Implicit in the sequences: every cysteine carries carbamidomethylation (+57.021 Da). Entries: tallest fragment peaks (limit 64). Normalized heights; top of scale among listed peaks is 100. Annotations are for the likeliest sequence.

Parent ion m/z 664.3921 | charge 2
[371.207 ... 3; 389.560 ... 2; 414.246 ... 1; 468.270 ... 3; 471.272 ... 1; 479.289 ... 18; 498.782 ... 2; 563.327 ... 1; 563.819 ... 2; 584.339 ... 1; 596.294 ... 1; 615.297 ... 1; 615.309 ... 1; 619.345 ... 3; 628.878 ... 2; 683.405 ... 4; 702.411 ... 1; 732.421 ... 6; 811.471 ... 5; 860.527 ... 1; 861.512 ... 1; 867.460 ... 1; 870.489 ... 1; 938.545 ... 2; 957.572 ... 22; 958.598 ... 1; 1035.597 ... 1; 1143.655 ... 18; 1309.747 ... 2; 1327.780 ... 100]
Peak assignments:
y6 619.345
y7 732.421
y8 860.527
y9 957.572
y9^2+ 479.289
y10 1143.655
y11^2+ 628.878
b3 371.207
y10-H2O^2+ 563.327
y10-NH3^2+ 563.819
b10-H2O 1035.597
prec 1327.780
int. PKLSAS 584.339
Putative peptide: ALWPKLSASVQK
Match confidence: very high
Modified residues: none
Theoretical neutral mass: 1326.7660 Da
Backbone bonds with an ion: 6 of 11
Protein: Virion protein (A0A6M4B745)
Protein positions: 222-233

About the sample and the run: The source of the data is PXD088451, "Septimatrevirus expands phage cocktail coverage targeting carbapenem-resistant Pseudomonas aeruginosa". The peptides come from proteins digested with trypsin. Spectra from timsTOF HT.